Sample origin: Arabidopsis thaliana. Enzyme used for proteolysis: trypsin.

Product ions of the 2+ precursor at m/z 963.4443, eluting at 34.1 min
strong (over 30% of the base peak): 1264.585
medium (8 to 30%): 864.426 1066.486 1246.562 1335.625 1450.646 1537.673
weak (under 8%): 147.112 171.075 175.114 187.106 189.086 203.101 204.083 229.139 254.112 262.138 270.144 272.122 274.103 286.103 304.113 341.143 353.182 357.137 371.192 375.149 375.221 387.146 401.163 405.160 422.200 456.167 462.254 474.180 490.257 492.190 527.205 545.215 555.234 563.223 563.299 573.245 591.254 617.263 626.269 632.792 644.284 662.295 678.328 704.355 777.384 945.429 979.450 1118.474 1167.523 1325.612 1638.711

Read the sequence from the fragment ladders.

The precursor, m/z 963.4443 with charge state 2+, has neutral mass 1924.874 Da.

The y-ion series, read from the C-terminus, with a start of 19.018 (water plus a proton):
y1 147.112: +128.094 = K
y2 262.138: +115.026 = D
y3 375.221: +113.083 = L/I
y4 462.254: +87.033 = S
y5 563.299: +101.045 = T
y6 678.328: +115.029 = D
y7 777.384: +99.056 = V
y8 864.426: +87.042 = S
y9 979.450: +115.024 = D
y10 1066.486: +87.036 = S
y11 1167.523: +101.037 = T
y12 1264.585: +97.062 = P
y13 1335.625: +71.040 = A
y14 1450.646: +115.021 = D
y15 1537.673: +87.027 = S
y16 1638.711: +101.038 = T
Final y -> MH+: 287.17 = an unresolved gap

b-ion ladder, read starting at the N-terminus, from a single proton (1.007):
b? 187.106: +186.099 = a gap that may be W, or S + V (this step gives no order)
b? 591.254: +404.148 = an unresolved gap
b? 662.295: +71.041 = A

Between the cleavages of b 187.106 and y 1638.711, by the precursor mass: 101.07 = T

That gives <186.099>TTSDAPTSDSVDTSLDK; these steps do not settle the rest. Leu and Ile weigh the same, so both are written L.

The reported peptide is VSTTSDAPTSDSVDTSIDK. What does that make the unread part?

VS accounts for the 186.099 gap (calc. 186.100).
Peptide mass: 1924.875 Da (calculated).

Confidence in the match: near certain, 99%
Explained peaks: 147.112: y1, 171.075: internal ST-H2O, 187.106: b2, 189.086: internal ST, 203.101: internal TT, 262.138: y2, 270.144: b3-H2O, 274.103: internal SDA, 286.103: internal TSD-H2O, 304.113: internal TSD, 371.192: b4-H2O, 375.149: internal TSDA, 375.221: y3, 401.163: internal PTSD, 405.160: internal TTSD, 462.254: y4, 563.299: y5, 573.245: b6-H2O, 591.254: b6, 632.792: y12^2, 644.284: b7-H2O, 662.295: b7, 678.328: y6, 777.384: y7, 864.426: y8, 979.450: y9, 1066.486: y10, 1167.523: y11, 1246.562: y12-H2O, 1264.585: y12, 1335.625: y13, 1450.646: y14, 1537.673: y15, 1638.711: y16